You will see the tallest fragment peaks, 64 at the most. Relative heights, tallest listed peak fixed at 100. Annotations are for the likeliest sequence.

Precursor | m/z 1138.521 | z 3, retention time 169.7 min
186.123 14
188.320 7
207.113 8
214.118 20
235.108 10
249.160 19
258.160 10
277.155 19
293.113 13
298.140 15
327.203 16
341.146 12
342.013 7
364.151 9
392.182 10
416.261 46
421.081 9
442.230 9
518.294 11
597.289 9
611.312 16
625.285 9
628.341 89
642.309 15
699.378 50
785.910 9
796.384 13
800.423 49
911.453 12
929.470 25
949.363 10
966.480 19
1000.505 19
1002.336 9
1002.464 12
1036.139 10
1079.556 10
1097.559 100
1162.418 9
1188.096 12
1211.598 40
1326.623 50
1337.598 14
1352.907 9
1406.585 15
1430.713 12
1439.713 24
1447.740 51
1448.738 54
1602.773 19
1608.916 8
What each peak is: [(416.261, "y3"), (628.341, "y5"), (699.378, "y6"), (800.423, "y7"), (929.470, "y8"), (1000.505, "y9"), (1097.559, "y10"), (1211.598, "y11"), (1326.623, "y12"), (1439.713, "y13"), (1602.773, "y14"), (949.363, "b8"), (1406.585, "b13"), (611.312, "y5-NH3"), (911.453, "y8-H2O"), (1079.556, "y10-H2O"), (258.160, "a2"), (207.113, "internal-AY-CO"), (235.108, "internal-AY"), (249.160, "internal-IY-CO"), (277.155, "internal-IY"), (293.113, "internal-YE"), (298.140, "internal-PAE"), (341.146, "internal-PDQ"), (364.151, "internal-EAY"), (392.182, "internal-YLD")]
Peptide: WVDDNGFDLSGEAYEIYLDNPAETAPDQLR [90%]
PTMs: none; Chemical formula: C151H217N37O54; Share of listed intensity explained: 66%; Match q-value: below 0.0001; Organism: Chlorobaculum tepidum; Neutral mass: 3412.541 Da
Looks chimeric with: NVIDEAWPGDVIGLYDNGSLK, 2+, precursor 1138.06. Ions: b2 214.118, b3 327.203, b4 442.230, y5 518.294, b6 642.309, y7 796.384, y14 1447.740

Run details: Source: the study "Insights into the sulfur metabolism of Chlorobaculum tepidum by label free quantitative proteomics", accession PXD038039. The sample comes from Chlorobaculum tepidum TLS. Recorded for this sample: material: whole cell lysate; time: 20 hours post incubation. Proteolytic enzyme: trypsin. The data were collected using HCD fragmentation.